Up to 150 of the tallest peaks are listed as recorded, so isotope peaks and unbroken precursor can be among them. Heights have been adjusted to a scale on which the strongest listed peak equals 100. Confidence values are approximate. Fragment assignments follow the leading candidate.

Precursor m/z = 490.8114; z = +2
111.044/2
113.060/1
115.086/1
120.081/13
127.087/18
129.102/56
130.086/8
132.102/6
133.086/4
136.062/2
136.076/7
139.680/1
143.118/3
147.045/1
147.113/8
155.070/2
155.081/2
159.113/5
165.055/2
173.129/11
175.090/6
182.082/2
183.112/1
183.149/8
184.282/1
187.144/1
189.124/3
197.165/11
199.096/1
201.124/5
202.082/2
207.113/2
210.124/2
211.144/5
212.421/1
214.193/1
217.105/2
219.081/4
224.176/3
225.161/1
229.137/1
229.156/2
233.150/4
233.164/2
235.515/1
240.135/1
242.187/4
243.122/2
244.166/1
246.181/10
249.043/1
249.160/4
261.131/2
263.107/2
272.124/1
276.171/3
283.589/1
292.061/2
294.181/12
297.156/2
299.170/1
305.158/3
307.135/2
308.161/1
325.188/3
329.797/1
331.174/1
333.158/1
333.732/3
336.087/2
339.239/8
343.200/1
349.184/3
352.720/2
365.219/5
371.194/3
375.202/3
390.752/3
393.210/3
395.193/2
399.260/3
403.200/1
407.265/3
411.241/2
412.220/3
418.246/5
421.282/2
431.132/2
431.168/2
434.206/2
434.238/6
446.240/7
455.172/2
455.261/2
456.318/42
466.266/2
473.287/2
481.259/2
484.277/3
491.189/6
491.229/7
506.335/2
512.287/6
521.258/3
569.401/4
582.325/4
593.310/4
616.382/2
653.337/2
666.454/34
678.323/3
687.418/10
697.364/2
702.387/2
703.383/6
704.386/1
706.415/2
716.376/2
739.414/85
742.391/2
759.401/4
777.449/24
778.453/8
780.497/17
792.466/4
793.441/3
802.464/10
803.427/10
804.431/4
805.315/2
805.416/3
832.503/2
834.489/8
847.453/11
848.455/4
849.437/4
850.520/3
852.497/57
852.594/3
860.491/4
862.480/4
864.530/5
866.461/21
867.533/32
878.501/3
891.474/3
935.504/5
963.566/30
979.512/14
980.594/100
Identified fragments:
246.18: y2 +KV
456.32: y4 +PI
569.40: y5 +I
666.45: y6 +P
333.73: y6++
780.50: y7 +N
390.75: y7++
867.53: y8 +S
201.12: b2 +IS
412.22: b4 +NP
229.16: y2-NH3
183.11: b2-H2O
297.16: b3-H2O
395.19: b4-NH3
173.13: a2
Ranking: {"ISNPIPIKV": "99%"}
PTMs: none; Mass error: +1.7 ppm; Share of listed intensity explained: 17%; Source protein: Unconventional myosin-XVIIIa (MYO18A, Q92614); Location: 62-70; Protein's organism: Homo sapiens; Precursor neutral mass: 979.608 Da; Stretches of unproven order: P6-I7, K8-V9
Likely co-fragmented peptide: KIGGIFAFK [z=2] - y1 147.11, b2 242.19, y2 294.18, y3 365.22, y4 512.29, b6 616.38, b7 687.42, y7 739.41, b8 834.49, y8 852.50

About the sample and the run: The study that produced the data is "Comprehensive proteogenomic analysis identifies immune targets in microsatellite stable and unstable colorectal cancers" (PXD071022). The specimen is from Homo sapiens. Recorded for this sample: material: primary tumor tissue (colon); clinical group: gastrointestinal stromal tumor; extract: HLA class I peptides (W6/32 immunoprecipitation). Undigested sample; no protease applied. Data were collected on Orbitrap Ascend.